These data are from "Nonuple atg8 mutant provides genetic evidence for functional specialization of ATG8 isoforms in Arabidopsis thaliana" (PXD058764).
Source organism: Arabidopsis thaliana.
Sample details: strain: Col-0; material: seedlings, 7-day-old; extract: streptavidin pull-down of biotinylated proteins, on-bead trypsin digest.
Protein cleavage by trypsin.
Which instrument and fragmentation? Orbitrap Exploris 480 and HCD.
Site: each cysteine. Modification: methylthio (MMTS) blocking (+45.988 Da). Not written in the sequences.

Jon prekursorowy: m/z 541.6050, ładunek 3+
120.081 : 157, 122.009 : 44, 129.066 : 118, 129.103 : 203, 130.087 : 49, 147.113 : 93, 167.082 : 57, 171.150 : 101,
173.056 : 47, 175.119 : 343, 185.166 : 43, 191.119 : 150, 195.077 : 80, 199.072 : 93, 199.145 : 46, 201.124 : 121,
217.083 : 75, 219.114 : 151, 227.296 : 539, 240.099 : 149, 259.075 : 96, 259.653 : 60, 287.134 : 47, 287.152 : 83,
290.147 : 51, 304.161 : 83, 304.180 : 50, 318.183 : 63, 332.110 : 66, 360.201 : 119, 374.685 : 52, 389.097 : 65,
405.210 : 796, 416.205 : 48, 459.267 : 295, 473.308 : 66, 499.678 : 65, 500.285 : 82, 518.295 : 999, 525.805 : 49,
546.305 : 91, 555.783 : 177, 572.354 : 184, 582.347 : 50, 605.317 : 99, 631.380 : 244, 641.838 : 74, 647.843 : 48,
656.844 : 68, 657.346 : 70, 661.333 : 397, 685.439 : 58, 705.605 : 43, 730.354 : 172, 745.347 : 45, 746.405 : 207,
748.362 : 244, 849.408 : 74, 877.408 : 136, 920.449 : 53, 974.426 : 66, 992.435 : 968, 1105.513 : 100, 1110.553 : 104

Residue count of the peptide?
13 residues in total.

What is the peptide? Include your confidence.
FRELDSEDLLTER
Est. probability: 99%

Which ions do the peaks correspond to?
imm F = 120.081, y1+ = 175.119, int(SE-H2O) = 199.072, int(SE) = 217.083, y4++ = 259.653, y2-NH3+ = 287.134, b2-NH3+ = 287.152, y2+ = 304.161, b2+ = 304.180, int(DSE) = 332.110, b6++ = 374.685, y3+ = 405.210, y4-H2O+ = 500.285, y4+ = 518.295, b4+ = 546.305, y5+ = 631.380, b5+ = 661.333, b6-H2O+ = 730.354, y6+ = 746.405, b6+ = 748.362, a7+ = 849.408, b7+ = 877.408, b8-H2O+ = 974.426, b8+ = 992.435, b9+ = 1105.513

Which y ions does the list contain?
y1, y2, y3, y4, y5 and y6.

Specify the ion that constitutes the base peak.
The signal at m/z 518.295 corresponds to y4+, namely the last 4 residues (LTER), charge 1+.

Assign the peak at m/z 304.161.
Peak at m/z 304.161, assigned y2+: the last 2 residues (ER), charge 1+.

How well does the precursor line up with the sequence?
A theoretical m/z of 541.6055 puts the error at -1.0 ppm.